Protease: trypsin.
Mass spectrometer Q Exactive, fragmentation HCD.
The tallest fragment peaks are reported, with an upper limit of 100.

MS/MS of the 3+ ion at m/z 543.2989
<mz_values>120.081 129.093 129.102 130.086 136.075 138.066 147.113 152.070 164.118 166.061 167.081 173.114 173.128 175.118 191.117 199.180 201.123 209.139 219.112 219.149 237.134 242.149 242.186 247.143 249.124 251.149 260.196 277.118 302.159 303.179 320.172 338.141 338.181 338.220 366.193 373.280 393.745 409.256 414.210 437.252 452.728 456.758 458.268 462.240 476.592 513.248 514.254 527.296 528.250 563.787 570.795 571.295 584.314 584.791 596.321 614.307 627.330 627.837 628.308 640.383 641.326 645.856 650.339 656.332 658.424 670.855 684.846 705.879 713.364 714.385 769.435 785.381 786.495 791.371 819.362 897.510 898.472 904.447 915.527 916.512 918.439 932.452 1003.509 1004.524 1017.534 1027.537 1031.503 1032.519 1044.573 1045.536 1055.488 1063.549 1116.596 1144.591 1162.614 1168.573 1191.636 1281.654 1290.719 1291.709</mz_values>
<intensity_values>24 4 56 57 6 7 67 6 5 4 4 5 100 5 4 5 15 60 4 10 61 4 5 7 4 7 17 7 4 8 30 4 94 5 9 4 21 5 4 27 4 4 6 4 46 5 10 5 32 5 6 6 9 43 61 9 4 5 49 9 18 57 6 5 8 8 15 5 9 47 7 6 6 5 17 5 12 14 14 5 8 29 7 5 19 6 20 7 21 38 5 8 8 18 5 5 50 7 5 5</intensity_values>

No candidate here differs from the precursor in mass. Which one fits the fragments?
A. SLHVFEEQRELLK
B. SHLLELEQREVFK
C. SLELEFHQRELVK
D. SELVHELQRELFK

SLHVFEEQRELLK, choice A. Matched fragment ions of the b and y series: 20 for A, 4 for B, 4 for C and 1 for D.

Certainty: high, 99%
What each peak is:
* 120.081 = imm. F
* 129.102 = y1-18
* 130.086 = y1-17
* 147.113 = y1
* 173.128 = a2
* 201.123 = b2
* 209.139 = internal HV-28
* 219.149 = internal VF-28
* 237.134 = internal HV
* 242.186 = y2-18
* 247.143 = internal VF
* 249.124 = internal FE-28
* 251.149 = internal LH
* 260.196 = y2
* 277.118 = internal FE
* 320.172 = b3-18
* 338.181 = b3
* 373.280 = y3
* 393.745 = y6(2+)
* 409.256 = a4
* 414.210 = internal EQR
* 437.252 = b4
* 458.268 = y7(2+)
* 476.592 = y11(3+)
* 513.248 = internal HVFE
* 527.296 = internal QREL
* 563.787 = b9(2+)
* 584.314 = b5
* 596.321 = y9(2+)
* 628.308 = b10(2+)
* 645.856 = y10(2+)
* 658.424 = y5
* 684.846 = b11(2+)
* 705.879 = y11-17(2+)
* 713.364 = b6
* 714.385 = y11(2+)
* 897.510 = y7-18
* 915.527 = y7
* 1027.537 = y8-17
* 1044.573 = y8
* 1191.636 = y9